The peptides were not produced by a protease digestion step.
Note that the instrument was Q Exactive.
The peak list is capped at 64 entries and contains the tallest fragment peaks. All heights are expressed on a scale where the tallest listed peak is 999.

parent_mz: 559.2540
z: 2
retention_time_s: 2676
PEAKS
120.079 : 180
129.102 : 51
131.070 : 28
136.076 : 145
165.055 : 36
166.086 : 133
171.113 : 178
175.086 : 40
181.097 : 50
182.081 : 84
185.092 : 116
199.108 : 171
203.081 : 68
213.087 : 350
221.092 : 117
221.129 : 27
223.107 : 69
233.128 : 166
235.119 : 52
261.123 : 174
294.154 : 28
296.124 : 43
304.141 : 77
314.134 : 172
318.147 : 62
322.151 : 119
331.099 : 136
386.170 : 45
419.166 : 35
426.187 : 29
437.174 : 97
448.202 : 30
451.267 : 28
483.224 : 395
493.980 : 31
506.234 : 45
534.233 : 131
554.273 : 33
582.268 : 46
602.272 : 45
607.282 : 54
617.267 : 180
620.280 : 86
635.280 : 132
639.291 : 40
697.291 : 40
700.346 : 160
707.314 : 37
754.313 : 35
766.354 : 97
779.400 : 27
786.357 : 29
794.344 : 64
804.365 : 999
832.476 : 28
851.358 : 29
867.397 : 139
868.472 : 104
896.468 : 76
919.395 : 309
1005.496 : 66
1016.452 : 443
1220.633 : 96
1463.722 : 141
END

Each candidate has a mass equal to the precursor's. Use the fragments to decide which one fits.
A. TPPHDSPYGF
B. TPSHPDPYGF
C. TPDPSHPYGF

Answer: C (TPDPSHPYGF). In terms of matched b and y ions, the counts are 10 for A, 10 for B and 14 for C.

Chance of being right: 99%
What each peak is: Imm-F (120.08), Imm-Y (136.08), y1 (166.09), a2 (171.11), b2-H2O (181.10), int(PS) (185.09), b2 (199.11), int(PD) (213.09), int(YG) (221.09), y2 (223.11), int(PY-CO) (233.13), int(HP) (235.12), int(PY) (261.12), b3-H2O (296.12), int(PSH-H2O) (304.14), b3 (314.13), b6++ (318.15), int(PSH) (322.15), y3 (386.17), int(DPSH) (437.17), b8++ (448.20), y4 (483.22), int(PDPSH) (534.23), int(PSHPY) (582.27), a6 (607.28), b6-H2O (617.27), y5 (620.28), b6 (635.28), int(PSHPYG) (639.29), y6 (707.31), y7-H2O (786.36), y7 (804.37), y8 (919.40), y9 (1016.45)